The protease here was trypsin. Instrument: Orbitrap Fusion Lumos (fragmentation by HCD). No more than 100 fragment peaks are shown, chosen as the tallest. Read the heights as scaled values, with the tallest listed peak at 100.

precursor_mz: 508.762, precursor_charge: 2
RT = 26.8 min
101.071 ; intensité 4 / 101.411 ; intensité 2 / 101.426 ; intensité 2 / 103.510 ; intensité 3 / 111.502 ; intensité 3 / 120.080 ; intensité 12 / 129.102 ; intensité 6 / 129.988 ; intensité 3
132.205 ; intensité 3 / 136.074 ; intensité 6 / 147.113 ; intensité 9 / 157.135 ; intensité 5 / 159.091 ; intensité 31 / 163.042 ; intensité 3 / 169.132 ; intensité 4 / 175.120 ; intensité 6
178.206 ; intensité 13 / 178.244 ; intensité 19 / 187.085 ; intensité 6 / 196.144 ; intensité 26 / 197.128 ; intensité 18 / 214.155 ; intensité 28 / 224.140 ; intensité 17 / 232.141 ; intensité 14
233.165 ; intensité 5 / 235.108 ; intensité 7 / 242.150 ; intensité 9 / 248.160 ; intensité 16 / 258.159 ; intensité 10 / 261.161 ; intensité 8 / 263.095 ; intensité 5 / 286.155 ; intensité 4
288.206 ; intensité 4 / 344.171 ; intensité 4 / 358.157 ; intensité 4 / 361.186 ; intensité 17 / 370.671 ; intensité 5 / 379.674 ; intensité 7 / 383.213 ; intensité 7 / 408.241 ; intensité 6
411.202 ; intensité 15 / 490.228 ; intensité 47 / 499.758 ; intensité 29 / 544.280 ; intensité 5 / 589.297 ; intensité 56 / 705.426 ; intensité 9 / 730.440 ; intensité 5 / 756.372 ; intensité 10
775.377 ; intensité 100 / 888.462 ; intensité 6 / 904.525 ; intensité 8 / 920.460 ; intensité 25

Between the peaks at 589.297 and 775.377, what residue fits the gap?
A residue mass of 186.079, that of tryptophan (W), matches the observed gap of 186.080.

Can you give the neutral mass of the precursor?
1015.509 Da, from (m/z − 1.00728) × 2.

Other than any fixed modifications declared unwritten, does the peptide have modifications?
No modifications to list.

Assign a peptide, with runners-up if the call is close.
QLWVEEGR, confident

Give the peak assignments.
775.38  y6+
589.30  y5+
490.23  y4+
159.09  Imm-W
499.76  p-H2O++
214.16  a2+
224.14  b2-H2O+
361.19  y3+
411.20  b3-NH3+
232.14  y2+
258.16  int(WV-CO)
242.15  b2+
379.67  y6-NH3++
888.46  y7+
175.12  y1+
286.16  int(WV)
101.07  a1+

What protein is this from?
Large ribosomal subunit protein bL21c (rpl21, M9PRZ0), residues 12 to 19.

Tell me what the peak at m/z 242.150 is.
The annotation at m/z 242.150 is b2+, which stands for the first 2 residues (QL), charge 1+.

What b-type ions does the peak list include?
b2.